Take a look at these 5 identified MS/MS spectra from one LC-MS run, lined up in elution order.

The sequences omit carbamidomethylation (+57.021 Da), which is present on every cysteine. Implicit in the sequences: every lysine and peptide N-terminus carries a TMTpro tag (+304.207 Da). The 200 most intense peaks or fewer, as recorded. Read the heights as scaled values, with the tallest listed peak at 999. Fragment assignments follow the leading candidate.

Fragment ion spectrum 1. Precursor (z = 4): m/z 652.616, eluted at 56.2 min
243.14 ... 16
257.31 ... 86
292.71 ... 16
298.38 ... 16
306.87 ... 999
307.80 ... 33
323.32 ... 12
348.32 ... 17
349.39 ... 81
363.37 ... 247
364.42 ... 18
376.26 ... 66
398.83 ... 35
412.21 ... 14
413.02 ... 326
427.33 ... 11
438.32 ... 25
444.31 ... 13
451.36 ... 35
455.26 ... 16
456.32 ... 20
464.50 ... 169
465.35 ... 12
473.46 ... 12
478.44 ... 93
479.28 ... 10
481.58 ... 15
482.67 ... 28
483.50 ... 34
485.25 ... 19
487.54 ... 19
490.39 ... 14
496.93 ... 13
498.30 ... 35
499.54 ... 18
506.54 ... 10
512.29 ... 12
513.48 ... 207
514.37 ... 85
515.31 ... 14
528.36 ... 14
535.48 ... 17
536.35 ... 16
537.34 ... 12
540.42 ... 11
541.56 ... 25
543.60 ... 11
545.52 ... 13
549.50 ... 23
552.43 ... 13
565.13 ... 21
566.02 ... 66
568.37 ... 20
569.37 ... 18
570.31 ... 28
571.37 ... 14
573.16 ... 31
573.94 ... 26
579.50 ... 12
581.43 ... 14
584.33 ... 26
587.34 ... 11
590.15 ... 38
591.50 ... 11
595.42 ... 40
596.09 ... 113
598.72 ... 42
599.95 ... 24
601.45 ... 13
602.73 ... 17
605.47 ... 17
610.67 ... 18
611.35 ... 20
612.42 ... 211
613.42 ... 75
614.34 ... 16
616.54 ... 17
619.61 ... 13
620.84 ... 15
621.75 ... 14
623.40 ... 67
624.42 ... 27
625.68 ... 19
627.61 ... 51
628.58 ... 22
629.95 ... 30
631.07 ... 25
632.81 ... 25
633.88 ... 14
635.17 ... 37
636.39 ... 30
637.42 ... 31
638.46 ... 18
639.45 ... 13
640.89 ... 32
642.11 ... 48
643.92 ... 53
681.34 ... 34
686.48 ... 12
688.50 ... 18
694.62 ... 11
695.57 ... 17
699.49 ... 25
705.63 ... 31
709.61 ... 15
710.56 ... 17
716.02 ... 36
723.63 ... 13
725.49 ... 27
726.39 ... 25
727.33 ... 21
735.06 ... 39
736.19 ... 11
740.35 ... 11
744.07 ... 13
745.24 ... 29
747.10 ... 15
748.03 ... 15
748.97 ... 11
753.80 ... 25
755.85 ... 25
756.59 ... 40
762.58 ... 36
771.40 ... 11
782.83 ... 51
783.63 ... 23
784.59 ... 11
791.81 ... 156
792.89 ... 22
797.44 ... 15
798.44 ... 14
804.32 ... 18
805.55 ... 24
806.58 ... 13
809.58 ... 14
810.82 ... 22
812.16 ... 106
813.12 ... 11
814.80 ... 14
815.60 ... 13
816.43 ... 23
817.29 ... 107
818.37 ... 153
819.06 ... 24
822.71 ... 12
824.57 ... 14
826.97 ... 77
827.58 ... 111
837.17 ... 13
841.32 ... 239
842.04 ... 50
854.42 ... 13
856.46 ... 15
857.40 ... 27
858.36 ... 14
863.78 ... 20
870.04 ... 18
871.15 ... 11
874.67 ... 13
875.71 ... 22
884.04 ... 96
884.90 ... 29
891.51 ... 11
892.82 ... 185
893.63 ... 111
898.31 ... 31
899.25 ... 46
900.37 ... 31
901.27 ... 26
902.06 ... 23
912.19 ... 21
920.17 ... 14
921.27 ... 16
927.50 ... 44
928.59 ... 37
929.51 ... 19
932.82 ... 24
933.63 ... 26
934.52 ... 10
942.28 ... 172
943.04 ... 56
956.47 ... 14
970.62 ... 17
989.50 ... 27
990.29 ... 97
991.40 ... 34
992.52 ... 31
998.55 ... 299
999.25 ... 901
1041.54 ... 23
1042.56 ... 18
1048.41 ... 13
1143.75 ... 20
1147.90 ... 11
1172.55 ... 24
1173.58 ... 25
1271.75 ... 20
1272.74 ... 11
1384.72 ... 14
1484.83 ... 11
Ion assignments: 927.50 [y8], 464.50 [y8++], 570.31 [y10++ +PN[Deamidated]], 791.81 [y14++], 826.97 [y15++ +A], 892.82 [y16++ +M], 942.28 [y17++ +V], 376.26 [b1 +A], 513.48 [b2 +H], 257.31 [b2++], 725.49 [b4 +VI], 363.37 [b4++], 413.02 [b5++ +V], 478.44 [b6++ +M], 735.06 [b11++], 841.32 [b13++ +PN[Deamidated]], 812.16 [b20+++], 306.87 [b3++ or y5++], 612.42 [y5 or b3], 818.37 [y15-H2O++ or y15-NH3++], 998.55 [y18++ or b16++], 514.37 [b2 isotope]
Best match: AHVIVMAATNRPN[Deamidated]SIDPALRR (very likely, 90%)

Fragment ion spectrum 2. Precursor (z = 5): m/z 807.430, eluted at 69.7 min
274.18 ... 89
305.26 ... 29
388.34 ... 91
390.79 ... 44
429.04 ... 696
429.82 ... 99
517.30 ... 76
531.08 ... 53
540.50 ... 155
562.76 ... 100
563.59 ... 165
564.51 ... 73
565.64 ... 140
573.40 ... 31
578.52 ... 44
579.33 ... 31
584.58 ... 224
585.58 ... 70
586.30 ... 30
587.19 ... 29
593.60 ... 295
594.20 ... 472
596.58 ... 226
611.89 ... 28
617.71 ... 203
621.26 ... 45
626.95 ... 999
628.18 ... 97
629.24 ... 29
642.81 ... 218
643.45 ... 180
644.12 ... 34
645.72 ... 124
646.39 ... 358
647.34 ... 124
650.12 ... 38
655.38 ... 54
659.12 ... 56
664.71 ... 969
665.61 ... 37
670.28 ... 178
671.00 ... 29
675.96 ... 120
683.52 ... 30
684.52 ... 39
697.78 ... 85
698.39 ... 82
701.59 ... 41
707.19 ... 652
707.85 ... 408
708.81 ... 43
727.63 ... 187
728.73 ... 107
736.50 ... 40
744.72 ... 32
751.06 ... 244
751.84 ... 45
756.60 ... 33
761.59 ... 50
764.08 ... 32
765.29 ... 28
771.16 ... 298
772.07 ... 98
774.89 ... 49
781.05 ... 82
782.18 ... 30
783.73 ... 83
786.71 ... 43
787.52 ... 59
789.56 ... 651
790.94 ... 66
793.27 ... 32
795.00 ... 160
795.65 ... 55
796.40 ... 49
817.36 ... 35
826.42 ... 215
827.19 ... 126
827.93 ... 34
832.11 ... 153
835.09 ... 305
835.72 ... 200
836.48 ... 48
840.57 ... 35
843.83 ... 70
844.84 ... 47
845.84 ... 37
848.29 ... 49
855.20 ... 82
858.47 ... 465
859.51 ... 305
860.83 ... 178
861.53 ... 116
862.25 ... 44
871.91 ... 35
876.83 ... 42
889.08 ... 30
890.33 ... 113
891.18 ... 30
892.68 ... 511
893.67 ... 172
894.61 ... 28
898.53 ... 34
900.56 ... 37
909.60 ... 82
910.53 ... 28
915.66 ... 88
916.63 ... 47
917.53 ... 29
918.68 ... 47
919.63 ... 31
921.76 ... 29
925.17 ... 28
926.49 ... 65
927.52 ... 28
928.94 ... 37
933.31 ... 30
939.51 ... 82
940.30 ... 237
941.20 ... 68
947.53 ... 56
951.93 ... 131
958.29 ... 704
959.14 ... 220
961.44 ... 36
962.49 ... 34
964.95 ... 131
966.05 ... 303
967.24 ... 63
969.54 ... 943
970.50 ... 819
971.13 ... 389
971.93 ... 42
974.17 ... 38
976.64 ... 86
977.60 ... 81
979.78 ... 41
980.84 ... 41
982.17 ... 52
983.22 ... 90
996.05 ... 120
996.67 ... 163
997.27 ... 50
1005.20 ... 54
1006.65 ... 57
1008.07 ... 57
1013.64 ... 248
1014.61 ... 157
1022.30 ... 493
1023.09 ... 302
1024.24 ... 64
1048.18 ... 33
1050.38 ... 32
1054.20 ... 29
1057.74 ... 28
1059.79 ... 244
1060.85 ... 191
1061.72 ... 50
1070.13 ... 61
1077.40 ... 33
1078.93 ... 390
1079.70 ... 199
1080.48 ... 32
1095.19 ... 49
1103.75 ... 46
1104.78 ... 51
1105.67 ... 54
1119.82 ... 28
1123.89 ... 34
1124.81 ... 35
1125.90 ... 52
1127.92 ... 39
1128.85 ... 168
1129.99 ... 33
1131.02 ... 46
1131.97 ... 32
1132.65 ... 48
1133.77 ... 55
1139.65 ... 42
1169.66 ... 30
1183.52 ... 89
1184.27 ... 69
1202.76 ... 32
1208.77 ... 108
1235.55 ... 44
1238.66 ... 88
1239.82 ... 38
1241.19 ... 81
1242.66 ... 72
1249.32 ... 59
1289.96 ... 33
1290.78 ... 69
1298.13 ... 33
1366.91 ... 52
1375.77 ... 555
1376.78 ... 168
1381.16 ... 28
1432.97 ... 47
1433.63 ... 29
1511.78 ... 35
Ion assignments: 274.18 [y2 +VR], 517.30 [y4 +NE], 646.39 [y5 +E], 858.47 [y7 +PD], 727.63 [y9++ +YK], 771.16 [y10++ +S], 835.09 [y11++ +Q], 892.68 [y12++ +D], 958.29 [y13++ +M], 1022.30 [y14++ +Q], 1078.93 [y15++ +L], 890.33 [b7++], 939.51 [b8++ +V], 996.05 [b9++ +L], 751.06 [b11+++ +QM], 1183.52 [b12++ +D], 832.11 [b13+++ +Q], 647.34 [y5 isotope], 859.51 [y7 isotope]
Best match: KKN[Deamidated]GNYCVLQMDQSYKPDENEVR (very likely, 85%); or KKNGN[Deamidated]YCVLQMDQSYKPDENEVR (long shot, 10%)
The peaks do not settle the modification site.

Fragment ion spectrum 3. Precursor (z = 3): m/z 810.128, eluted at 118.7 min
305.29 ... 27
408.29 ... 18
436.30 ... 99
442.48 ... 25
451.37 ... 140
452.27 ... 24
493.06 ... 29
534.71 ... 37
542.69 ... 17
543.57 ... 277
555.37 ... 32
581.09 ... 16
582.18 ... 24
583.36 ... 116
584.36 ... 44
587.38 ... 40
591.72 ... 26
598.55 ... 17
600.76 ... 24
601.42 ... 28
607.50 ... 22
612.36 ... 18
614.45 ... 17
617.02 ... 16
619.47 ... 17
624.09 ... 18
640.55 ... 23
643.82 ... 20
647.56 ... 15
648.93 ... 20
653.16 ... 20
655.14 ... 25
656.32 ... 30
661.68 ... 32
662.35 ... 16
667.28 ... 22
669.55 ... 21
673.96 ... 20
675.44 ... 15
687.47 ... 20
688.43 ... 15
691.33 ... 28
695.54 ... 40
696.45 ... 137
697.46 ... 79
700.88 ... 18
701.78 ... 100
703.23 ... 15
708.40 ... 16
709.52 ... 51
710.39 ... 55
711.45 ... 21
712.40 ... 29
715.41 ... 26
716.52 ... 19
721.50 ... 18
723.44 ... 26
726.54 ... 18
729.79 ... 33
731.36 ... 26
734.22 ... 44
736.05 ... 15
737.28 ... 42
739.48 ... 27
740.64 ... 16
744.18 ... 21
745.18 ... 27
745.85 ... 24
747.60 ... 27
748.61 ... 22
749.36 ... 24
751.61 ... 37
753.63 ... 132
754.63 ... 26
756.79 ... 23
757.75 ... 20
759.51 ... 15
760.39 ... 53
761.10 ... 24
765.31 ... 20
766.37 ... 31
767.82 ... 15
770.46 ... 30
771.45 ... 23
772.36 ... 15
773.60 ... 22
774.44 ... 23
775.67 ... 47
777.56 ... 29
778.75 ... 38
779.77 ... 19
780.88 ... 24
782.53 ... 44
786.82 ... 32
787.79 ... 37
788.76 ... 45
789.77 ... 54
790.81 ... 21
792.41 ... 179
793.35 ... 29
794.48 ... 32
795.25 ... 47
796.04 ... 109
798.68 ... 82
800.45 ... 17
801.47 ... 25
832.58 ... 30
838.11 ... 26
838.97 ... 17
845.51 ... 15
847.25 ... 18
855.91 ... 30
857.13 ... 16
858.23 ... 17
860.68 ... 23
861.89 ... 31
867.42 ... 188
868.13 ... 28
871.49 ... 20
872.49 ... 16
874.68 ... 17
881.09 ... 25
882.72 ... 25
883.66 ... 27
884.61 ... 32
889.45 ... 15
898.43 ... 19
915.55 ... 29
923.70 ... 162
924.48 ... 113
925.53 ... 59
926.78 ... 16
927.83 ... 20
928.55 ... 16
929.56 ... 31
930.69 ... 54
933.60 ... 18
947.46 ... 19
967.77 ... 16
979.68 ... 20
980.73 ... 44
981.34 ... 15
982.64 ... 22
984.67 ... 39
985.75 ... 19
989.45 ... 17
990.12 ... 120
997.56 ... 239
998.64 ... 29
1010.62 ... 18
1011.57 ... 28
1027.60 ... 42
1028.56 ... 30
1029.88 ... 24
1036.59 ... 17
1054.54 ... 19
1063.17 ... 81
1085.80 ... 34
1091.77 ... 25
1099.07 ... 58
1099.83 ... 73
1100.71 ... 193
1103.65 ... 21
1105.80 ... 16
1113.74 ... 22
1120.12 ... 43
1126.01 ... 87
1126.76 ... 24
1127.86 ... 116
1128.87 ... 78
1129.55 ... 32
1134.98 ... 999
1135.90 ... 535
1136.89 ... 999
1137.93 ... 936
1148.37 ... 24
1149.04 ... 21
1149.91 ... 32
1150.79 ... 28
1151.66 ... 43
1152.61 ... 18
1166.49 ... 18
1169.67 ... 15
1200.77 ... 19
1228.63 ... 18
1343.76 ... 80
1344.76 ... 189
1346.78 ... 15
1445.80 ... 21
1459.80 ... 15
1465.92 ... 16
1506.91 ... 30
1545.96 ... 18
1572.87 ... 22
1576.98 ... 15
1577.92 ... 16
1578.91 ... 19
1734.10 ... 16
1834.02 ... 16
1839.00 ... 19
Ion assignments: 451.37 [y1 +K], 883.66 [y2 +K], 984.67 [y3 +T], 1085.80 [y4 +T], 543.57 [y4++], 753.63 [y7++ +SW[Dioxidation]D], 867.42 [y10++ +GGL], 997.56 [y12++ +FI], 436.30 [b1 +M], 583.36 [b2 +F], 696.45 [b3 +I], 1343.76 [b9], 792.41 [b5-H2O], 555.37 [a2], 923.70 [y11++ or b6], 452.27 [y1 isotope], 584.36 [b2 isotope], 697.46 [b3 isotope], 793.35 [b5-H2O isotope], 985.75 [y3 isotope]
Best match: MFIGGLSW[Dioxidation]DTTKK (very likely, 85%)

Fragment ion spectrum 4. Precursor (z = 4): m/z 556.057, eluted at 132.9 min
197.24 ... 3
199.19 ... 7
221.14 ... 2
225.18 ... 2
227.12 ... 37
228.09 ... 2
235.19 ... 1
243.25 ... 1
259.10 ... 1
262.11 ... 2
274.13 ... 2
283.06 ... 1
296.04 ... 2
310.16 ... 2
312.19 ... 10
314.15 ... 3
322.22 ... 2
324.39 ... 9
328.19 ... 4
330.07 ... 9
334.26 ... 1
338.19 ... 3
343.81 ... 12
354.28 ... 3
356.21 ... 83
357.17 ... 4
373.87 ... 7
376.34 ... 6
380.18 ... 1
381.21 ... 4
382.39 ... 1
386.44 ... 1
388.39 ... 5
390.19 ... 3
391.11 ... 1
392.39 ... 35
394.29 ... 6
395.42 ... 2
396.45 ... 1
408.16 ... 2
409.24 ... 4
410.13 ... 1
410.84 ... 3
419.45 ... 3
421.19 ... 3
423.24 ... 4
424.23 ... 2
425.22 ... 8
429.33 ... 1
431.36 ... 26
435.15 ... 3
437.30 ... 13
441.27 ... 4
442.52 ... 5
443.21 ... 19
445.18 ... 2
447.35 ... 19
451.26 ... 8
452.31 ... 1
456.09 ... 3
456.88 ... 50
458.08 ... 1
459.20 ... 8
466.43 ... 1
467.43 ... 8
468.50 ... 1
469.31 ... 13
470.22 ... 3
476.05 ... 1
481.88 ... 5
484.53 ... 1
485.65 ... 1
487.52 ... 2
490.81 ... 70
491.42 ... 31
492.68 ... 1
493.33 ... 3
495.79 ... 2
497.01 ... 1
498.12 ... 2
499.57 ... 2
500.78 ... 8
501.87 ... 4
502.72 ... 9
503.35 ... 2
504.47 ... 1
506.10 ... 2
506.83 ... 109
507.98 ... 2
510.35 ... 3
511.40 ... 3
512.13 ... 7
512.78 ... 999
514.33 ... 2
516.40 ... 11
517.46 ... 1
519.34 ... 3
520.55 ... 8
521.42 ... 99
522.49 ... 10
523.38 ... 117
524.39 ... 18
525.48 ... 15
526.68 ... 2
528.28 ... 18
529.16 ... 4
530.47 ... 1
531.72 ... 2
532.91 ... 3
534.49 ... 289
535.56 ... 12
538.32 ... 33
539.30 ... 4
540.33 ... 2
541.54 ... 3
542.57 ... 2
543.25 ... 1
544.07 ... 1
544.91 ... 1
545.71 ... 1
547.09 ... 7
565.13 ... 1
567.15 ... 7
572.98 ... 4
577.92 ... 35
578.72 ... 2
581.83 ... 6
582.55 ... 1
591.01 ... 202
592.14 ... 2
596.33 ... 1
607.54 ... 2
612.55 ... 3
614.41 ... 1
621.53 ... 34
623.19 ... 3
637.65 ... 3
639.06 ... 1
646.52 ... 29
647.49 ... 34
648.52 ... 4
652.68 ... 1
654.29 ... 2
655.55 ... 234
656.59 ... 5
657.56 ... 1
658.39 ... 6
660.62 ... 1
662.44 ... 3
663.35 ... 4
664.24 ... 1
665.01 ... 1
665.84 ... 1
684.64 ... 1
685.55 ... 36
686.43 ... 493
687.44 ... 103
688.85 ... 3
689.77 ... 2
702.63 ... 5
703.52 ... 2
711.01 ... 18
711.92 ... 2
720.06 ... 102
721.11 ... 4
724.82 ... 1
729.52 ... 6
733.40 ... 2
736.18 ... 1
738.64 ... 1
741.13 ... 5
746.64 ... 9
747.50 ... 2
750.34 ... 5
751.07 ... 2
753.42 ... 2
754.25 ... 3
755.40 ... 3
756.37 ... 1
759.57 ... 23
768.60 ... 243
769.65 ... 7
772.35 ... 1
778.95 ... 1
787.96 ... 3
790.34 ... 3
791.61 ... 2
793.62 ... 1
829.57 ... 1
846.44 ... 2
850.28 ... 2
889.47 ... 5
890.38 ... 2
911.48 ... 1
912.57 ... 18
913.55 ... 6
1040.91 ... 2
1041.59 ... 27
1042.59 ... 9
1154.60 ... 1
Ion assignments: 647.49 [y3 +LT[Dehydrated]K], 490.81 [y6++ +SM[Oxidation]V], 591.01 [y8++ +IS], 655.55 [y9++ +E], 720.06 [y10++ +E], 768.60 [y11++ +P], 523.38 [b2 +AF], 686.43 [b3 +Y], 392.39 [b4++ +P], 456.88 [b5++ +E], 1041.59 [b6 +E], 521.42 [b6++], 577.92 [b7++ +I], 621.53 [b8++ +S], 646.52 [y9-H2O++], 759.57 [y11-H2O++], 534.49 [y2 or y7++], 524.39 [b2 isotope], 648.52 [y3 isotope], 687.44 [b3 isotope], 1042.59 [b6 isotope]
Best match: AFYPEEISSM[Oxidation]VLT[Dehydrated]K (very likely, 90%)

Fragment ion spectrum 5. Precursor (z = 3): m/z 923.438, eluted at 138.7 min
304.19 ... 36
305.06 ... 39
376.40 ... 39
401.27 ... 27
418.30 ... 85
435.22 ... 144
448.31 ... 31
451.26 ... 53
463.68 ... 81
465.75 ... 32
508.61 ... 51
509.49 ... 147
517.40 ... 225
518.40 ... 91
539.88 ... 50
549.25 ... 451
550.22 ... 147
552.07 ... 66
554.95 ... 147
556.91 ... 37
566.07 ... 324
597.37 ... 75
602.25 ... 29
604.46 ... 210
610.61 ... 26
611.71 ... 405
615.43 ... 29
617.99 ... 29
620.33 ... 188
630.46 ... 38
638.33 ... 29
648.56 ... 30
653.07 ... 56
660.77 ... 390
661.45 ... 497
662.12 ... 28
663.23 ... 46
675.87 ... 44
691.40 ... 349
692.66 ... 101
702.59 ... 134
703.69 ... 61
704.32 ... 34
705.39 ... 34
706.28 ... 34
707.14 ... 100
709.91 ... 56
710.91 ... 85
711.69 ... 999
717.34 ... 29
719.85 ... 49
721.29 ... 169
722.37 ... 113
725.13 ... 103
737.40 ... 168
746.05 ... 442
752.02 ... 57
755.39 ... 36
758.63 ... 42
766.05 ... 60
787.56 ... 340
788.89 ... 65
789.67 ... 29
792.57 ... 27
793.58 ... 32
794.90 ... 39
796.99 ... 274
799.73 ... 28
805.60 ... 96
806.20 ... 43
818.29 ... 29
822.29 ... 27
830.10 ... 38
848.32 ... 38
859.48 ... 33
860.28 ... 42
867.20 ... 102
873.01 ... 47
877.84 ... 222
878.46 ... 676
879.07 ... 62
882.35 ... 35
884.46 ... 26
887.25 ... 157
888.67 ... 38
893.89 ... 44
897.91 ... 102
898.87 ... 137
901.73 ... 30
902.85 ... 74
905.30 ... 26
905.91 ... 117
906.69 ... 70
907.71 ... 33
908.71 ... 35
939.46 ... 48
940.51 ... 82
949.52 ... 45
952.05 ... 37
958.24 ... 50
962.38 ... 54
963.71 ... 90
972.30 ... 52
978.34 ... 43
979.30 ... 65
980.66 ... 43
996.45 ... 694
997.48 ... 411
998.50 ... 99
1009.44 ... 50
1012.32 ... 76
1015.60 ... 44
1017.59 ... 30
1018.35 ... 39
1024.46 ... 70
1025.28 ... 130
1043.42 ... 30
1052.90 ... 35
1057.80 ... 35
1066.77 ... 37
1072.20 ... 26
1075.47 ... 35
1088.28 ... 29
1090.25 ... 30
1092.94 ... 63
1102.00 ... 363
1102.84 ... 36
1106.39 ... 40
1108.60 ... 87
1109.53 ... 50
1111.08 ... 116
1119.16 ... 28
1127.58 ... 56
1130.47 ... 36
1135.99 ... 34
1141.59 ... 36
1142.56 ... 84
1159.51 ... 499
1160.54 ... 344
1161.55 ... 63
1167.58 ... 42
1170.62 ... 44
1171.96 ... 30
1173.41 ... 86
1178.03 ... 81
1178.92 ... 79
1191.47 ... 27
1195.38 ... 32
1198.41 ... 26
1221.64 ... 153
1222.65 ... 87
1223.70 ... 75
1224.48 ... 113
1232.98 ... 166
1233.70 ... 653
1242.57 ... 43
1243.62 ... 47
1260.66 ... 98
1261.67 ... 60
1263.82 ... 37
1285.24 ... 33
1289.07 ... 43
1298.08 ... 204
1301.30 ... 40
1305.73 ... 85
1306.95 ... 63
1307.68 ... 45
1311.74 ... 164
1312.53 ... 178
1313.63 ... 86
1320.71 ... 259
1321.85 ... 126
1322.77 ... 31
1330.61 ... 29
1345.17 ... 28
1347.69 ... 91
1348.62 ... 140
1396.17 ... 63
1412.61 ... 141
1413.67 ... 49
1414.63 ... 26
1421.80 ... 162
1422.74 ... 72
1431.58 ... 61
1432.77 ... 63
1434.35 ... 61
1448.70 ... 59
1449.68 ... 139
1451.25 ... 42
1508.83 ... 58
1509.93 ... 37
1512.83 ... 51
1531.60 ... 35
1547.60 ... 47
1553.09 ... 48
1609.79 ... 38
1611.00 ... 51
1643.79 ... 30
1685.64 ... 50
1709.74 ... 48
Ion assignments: 304.19 [y2 +ER], 435.22 [y3 +M], 549.25 [y4 +N], 620.33 [y5 +A], 721.29 [y6 +T], 939.46 [y7 +W[Dioxidation]], 996.45 [y8 +G], 1159.51 [y9 +Y], 1260.66 [y10 +T], 1347.69 [y11 +S], 1448.70 [y12 +T], 725.13 [y12++], 418.30 [b1 +L], 517.40 [b2 +V], 604.46 [b3 +S], 691.40 [b4 +S], 1108.60 [b7 +PCC], 554.95 [b7++], 1221.64 [b8 +I], 1320.71 [b9 +V], 1421.80 [b10 +T], 711.69 [b10++], 1508.83 [b11 +S], 1609.79 [b12 +T], 805.60 [b12++], 887.25 [b13++ +Y], 1232.98 [b19++], 1298.08 [b20++ +E], 1142.56 [y9-NH3], 702.59 [b10-H2O++], 746.05 [b11-H2O++], 518.40 [b2 isotope], 550.22 [y4 isotope], 997.48 [y8 isotope], 1109.53 [b7 isotope], 1160.54 [y9 isotope], 1222.65 [b8 isotope], 1261.67 [y10 isotope], 1321.85 [b9 isotope], 1422.74 [b10 isotope], 1509.93 [b11 isotope]
Best match: LVSSPCCIVTSTYGW[Dioxidation]TANMER (very likely, 90%)

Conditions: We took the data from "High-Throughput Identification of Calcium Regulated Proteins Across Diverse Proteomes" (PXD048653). Source organism: Homo sapiens. The sample: strain: HEK293T; material: cell lysate, soluble fraction after heating; treatment: thermal gradient 42-62 °C (PISA); fraction: 2. Digestion of the proteins employed trypsin. The instrument was Orbitrap Eclipse, and the fragmentation method was CID. MS2 resolution: low (0.5 m/z tolerance).